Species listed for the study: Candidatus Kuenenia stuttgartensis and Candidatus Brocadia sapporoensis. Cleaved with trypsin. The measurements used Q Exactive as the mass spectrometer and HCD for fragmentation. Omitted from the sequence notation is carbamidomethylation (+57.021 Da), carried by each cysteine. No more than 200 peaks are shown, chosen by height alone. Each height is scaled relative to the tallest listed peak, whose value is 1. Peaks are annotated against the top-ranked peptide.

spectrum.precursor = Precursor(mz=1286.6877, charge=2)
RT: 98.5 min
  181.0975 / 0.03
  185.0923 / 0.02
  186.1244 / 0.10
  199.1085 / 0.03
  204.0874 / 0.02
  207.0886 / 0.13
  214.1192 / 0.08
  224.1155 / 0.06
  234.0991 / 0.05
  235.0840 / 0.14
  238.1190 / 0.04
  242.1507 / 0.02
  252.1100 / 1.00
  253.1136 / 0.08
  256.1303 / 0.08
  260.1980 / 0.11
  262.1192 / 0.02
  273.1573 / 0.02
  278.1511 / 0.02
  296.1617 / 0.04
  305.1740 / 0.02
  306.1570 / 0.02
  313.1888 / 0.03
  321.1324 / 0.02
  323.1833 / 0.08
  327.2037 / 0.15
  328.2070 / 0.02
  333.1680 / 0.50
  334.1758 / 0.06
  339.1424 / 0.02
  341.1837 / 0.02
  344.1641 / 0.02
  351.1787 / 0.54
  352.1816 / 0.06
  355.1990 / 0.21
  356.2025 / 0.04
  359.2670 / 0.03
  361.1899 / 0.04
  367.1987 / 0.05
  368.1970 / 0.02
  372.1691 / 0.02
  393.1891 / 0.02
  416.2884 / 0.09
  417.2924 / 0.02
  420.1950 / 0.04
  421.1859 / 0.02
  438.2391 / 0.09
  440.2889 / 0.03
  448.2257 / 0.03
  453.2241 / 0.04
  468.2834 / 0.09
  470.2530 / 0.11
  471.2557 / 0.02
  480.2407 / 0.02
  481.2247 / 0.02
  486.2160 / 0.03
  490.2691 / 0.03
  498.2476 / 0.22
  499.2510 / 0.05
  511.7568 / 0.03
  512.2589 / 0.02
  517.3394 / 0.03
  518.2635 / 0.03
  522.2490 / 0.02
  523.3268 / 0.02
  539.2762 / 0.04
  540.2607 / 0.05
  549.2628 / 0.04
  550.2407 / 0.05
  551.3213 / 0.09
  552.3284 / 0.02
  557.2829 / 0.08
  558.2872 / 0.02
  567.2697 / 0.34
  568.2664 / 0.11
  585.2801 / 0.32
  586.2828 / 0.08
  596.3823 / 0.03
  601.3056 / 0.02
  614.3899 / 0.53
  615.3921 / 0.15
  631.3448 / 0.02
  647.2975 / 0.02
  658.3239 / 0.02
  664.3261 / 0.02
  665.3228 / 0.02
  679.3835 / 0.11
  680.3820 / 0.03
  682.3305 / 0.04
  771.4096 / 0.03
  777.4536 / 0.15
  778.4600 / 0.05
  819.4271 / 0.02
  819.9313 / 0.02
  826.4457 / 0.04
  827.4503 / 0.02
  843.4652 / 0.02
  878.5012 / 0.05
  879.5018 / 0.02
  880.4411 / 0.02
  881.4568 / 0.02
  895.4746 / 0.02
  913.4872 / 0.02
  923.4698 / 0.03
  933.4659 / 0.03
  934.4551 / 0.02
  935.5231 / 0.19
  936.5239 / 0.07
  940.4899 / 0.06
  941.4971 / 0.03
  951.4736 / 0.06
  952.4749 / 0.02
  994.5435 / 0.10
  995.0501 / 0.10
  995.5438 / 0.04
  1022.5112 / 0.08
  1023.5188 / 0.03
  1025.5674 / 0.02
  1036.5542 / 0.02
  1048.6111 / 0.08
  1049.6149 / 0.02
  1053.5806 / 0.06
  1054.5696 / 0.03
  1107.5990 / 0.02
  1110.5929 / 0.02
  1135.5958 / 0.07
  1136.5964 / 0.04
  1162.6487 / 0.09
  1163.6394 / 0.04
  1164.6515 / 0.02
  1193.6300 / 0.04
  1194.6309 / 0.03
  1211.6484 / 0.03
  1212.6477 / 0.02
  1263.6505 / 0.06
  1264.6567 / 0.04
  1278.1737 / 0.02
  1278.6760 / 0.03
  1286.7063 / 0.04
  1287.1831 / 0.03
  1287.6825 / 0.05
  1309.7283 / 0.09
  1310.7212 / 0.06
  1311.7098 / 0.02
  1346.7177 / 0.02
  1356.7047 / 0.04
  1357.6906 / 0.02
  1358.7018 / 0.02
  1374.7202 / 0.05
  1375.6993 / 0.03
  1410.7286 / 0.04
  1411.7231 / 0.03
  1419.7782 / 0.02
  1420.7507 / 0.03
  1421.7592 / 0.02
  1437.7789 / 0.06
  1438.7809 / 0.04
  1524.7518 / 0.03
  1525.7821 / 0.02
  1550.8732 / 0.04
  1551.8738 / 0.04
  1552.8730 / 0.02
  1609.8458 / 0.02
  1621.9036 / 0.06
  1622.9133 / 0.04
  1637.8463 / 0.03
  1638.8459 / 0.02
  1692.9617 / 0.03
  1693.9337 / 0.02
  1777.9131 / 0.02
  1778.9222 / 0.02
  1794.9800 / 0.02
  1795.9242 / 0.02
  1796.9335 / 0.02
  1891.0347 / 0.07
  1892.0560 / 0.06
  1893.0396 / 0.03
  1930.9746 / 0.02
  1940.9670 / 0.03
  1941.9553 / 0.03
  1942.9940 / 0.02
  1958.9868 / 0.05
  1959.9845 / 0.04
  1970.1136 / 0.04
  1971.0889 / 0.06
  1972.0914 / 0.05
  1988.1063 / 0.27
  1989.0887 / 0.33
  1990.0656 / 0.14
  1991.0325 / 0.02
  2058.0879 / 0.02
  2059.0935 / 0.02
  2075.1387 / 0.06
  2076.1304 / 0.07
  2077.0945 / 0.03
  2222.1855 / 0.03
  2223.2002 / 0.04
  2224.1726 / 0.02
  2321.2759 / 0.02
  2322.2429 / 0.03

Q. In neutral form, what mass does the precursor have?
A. The value is 2571.361 Da, the product of (m/z − 1.00728) and 2.

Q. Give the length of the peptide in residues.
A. Length: 24 residues.

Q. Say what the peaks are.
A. PT-H2O internal at 181.0975, SP internal at 185.0923, NV-CO internal at 186.1244, PT internal at 199.1085, NV internal at 214.1192, a2 at 224.1155, b2-H2O at 234.0991, b2-NH3 at 235.0840, PTG-H2O internal at 238.1190, LQ internal at 242.1507, b2 at 252.1100, b2 M+1 at 253.1136, PTG internal at 256.1303, y2 at 260.1980, FN internal at 262.1192, PPT-H2O internal at 278.1511, PPT internal at 296.1617, ALQ internal at 313.1888, a3 at 323.1833, b3-H2O at 333.1680, VFS internal at 334.1758, PTAA internal at 341.1837, b3 at 351.1787, b3 M+1 at 352.1816, PTGV internal at 355.1990, PTGV internal M+1 at 356.2025, y3 at 359.2670, NVF internal at 361.1899, PPTA internal at 367.1987, y4 at 416.2884, y4 M+1 at 417.2924, PPTAA internal at 438.2391, PTGVI internal at 468.2834, a4 at 470.2530, a4 M+1 at 471.2557, b4-H2O at 480.2407, b4-NH3 at 481.2247, b4 at 498.2476, b4 M+1 at 499.2510, y5 at 517.3394, PPTAAL internal at 551.3213, PPTAAL internal M+1 at 552.3284, a5 at 557.2829, a5 M+1 at 558.2872, b5-H2O at 567.2697, b5 at 585.2801, b5 M+1 at 586.2828, y6-H2O at 596.3823, y6 at 614.3899, y6 M+1 at 615.3921, b6-H2O at 664.3261, b6 at 682.3305, y7 at 777.4536, y7 M+1 at 778.4600, b15(2+) at 819.4271, b15(2+) M+1 at 819.9313, y8 at 878.5012, y8 M+1 at 879.5018, b8 at 880.4411, b9-H2O at 933.4659, b9-NH3 at 934.4551, y9 at 935.5231, y9 M+1 at 936.5239, b9 at 951.4736, b9 M+1 at 952.4749, y19(2+) at 994.5435, y19(2+) M+1 at 995.0501, y19(2+) M+2 at 995.5438, b10 at 1022.5112, b10 M+1 at 1023.5188, y10 at 1048.6111, y10 M+1 at 1049.6149, a11 at 1107.5990, b11 at 1135.5958, b11 M+1 at 1136.5964, y11 at 1162.6487, b12 at 1263.6505, b12 M+1 at 1264.6567, precursor-NH3(2+) at 1278.1737, precursor-NH3(2+) M+1 at 1278.6760, y12 at 1309.7283, y12 M+1 at 1310.7212, b13 at 1410.7286, b13 M+1 at 1411.7231, y13-H2O at 1419.7782, y13-NH3 at 1420.7507, y13-NH3 M+1 at 1421.7592, y13 at 1437.7789, y13 M+1 at 1438.7809, b14 at 1524.7518, y14 at 1550.8732, y14 M+1 at 1551.8738, y14 M+2 at 1552.8730, a15 at 1609.8458, y15 at 1621.9036, y15 M+1 at 1622.9133, b15 at 1637.8463, b15 M+1 at 1638.8459, b17-H2O at 1777.9131, b17-H2O M+1 at 1778.9222, b17 at 1795.9242, b17 M+1 at 1796.9335, y18 at 1891.0347, b18-H2O at 1940.9670, b18-H2O M+1 at 1941.9553, b18 at 1958.9868, b18 M+1 at 1959.9845, y19-NH3 at 1971.0889, y19-NH3 M+1 at 1972.0914, y19 at 1988.1063, y20-NH3 at 2058.0879, y20-NH3 M+1 at 2059.0935, y20 at 2075.1387, y20 M+1 at 2076.1304, y21 at 2222.1855, y21 M+1 at 2223.2002, y22 at 2321.2759

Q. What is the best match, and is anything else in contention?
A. HNVFSPPTAALQFNLGTYPTGVIK
Match confidence: very high
Alternative assignments: n/a

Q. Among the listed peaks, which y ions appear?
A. y2, y3, y4, y5, y6, y7, y8, y9, y10, y11, y12, y13, y14, y15, y18, y19, y20, y21 and y22.

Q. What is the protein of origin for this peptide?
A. Rhamnogalacturonan lyase domain-containing protein (kustd1699, Q1PZD9, Kuenenia stuttgartiensis), residues 155 to 178; it is shared, with other genes numbering 1.

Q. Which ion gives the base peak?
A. Assignment for m/z 252.1100: b2, i.e. the first 2 residues (HN), charge 1+.

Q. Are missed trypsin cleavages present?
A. No missed cleavages.